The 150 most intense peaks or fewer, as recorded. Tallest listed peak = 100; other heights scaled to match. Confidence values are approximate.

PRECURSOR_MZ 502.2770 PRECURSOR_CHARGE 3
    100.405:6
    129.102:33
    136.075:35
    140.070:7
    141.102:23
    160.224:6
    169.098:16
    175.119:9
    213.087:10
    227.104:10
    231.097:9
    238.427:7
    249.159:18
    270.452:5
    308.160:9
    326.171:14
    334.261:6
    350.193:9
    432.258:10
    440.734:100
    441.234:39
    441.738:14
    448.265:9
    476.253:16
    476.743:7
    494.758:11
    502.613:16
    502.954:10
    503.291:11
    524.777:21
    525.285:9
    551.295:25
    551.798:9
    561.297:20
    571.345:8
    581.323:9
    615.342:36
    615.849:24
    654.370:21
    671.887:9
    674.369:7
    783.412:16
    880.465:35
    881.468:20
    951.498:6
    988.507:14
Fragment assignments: y8++ = 440.734, y8++ 13C = 441.234, y8 = 880.465, internal PA-CO = 141.102, y10++ = 524.777, y6 = 654.370, y8 13C = 881.468, y7 = 783.412, internal PA = 169.098, y9++ = 476.253, y8++ 13C2 = 441.738, b3-H2O = 326.171, b2-H2O = 213.087, internal PE = 227.104, b2 = 231.097, y1 = 175.119, y11++ = 581.323, y9 = 951.498
Best match: ETILPAPESAHAIR, probability 99%
Mods: none | Chemical formula: C66H109N19O21 | Calculated monoisotopic mass: 1503.8045 Da | Precursor error: +3.1 ppm | Share of listed intensity explained: 51% | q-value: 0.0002 | Measured neutral mass: 1503.809 Da

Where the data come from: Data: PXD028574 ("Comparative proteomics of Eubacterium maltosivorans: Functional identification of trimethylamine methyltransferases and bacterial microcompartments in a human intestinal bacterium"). Source species: Eubacterium maltosivorans. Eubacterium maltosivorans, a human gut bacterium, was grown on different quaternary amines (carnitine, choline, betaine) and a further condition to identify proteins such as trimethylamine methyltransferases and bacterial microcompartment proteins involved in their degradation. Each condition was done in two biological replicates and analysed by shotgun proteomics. Experimental condition: material: cells; medium: basal medium with 2.5 g/L peptone and 2.5 g/L yeast extract; time: late exponential phase. The proteins had been digested by trypsin. The fragmentation method was HCD, and the measurements were made on Orbitrap Exploris 480.